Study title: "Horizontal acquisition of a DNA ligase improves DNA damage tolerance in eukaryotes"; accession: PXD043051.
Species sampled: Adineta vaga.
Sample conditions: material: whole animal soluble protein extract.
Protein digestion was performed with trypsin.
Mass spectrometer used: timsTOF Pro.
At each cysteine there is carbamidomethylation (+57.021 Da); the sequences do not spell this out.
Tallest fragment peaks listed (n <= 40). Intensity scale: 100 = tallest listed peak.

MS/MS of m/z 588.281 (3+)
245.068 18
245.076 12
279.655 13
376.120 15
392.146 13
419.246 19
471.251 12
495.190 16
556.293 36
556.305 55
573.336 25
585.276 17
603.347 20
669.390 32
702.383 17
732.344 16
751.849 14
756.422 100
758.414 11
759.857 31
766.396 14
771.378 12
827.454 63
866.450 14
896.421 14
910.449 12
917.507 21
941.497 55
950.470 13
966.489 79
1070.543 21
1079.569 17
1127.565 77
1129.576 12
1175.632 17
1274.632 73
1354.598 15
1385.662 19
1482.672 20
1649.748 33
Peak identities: y(3) +MLR (419.246) | y(4) +H (556.305) | y(5) +L (669.390) | y(6) +S (756.422) | y(7) +A (827.454) | y(8) +N (941.497) | y(8)++ (471.251) | y(9) +E (1070.543) | y(10) +G (1127.565) | y(11) +F (1274.632) | y(13)++ +DE (759.857) | y(14) +M (1649.748) | y(12)-H2O (1385.662) | int DE (245.076) | int MDE (376.120) | int DEF (392.146)
Hits:
1) IMDEFGENASLHMLR [0.99]
Modified residues: none
Molecular formula: C75H119N21O24S2
Monoisotopic mass: 1761.8178 Da
Backbone bonds with an ion: 11 of 14
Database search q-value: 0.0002